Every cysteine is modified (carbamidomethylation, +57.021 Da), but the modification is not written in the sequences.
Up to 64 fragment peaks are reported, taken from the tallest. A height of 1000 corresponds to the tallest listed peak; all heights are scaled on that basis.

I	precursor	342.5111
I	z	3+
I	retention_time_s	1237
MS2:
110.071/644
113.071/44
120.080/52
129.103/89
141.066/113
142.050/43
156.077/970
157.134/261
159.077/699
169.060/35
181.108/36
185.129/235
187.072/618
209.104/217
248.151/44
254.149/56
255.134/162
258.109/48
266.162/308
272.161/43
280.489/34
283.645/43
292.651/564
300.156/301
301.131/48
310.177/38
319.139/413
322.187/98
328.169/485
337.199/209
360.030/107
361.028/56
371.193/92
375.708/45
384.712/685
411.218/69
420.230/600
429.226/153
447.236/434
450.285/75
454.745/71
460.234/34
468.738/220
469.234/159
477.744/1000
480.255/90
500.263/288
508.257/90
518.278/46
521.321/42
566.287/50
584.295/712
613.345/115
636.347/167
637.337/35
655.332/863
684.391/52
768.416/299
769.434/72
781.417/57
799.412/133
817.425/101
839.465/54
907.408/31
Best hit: AN[Deamidated]ALAHKYH, 0.99
Calculated monoisotopic mass: 1024.5090 Da; Share of listed intensity explained: 83%; Bond coverage: 8 of 8
Interpreted peaks: 156.077: y_1+ | 319.139: y_2+ | 447.236: y_3+ | 584.295: y_4+ | 292.651: y_4++ | 655.332: y_5+ | 328.169: y_5++ | 768.416: y_6+ | 384.712: y_6++ | 420.230: y_7++ | 280.489: y_7+++ | 477.744: y_8++ | 187.072: b_2+ | 258.109: b_3+ | 371.193: b_4+ | 301.131: y_2-H2O+ | 429.226: y_3-H2O+ | 566.287: y_4-H2O+ | 469.234: y_8-NH3++ | 169.060: b_2-H2O+ | 159.077: a_2+ | 157.134: int. AL-CO | 181.108: int. AH-CO | 185.129: int. AL | 209.104: int. AH | 266.162: int. HK | 300.156: int. N[Deamidated]AL | 322.187: int. LAH | 337.199: int. AHK | 450.285: int. LAHK | 500.263: int. AHKY | 110.071: Imm-H

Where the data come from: The sample originates from Homo sapiens. These are HCD spectra.